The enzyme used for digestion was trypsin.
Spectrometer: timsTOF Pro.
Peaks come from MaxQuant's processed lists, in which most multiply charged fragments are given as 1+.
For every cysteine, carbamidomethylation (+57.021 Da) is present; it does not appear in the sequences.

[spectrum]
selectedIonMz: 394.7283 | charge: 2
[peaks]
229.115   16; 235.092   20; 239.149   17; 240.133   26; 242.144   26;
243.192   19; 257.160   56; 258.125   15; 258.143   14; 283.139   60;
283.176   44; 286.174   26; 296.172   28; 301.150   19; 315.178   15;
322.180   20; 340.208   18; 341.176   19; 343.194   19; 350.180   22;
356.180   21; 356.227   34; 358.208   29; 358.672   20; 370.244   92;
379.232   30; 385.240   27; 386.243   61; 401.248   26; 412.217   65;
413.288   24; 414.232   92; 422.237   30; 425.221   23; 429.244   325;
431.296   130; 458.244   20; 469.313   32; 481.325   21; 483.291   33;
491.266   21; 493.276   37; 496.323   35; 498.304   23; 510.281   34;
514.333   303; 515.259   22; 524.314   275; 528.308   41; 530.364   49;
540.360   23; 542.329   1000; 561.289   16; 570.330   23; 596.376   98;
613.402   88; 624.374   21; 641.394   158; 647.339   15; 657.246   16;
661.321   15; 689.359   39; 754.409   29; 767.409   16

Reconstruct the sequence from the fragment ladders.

The precursor has m/z 394.7283 and charge 2+, which gives a neutral mass of 787.442 Da.

From a start of one proton (1.007), the b ions read from the N-terminal end:
b2 257.160: +256.153 = a gap, perhaps K + Q
b3 358.208: +101.048 = T
b4 429.244: +71.036 = A
b5 542.329: +113.085 = L/I
b6 641.394: +99.065 = V
MH+ - H2O - last b ion: 129.04 = E

So far the sequence reads {256.153}TALVE, with masses in place of the unread parts. L stands for leucine or isoleucine, which have the same mass.

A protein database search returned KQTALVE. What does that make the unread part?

- KQ: calculated 256.154, observed 256.153
Its calculated mass is 787.444 Da, and the precursor gives 787.442.

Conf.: good, 90%
Annotation:
- y2-H2O, 229.115
- b2-H2O, 239.149
- b2-NH3, 240.133
- b2, 257.160
- int(QTA-H2O), 283.139
- int(TAL), 286.174
- int(QTA), 301.150
- b3, 358.208
- a4, 401.248
- b4-NH3, 412.217
- int(QTAL), 414.232
- b4, 429.244
- a5, 514.333
- b5-H2O, 524.314
- b5, 542.329
- a6, 613.402
- b6-NH3, 624.374
- b6, 641.394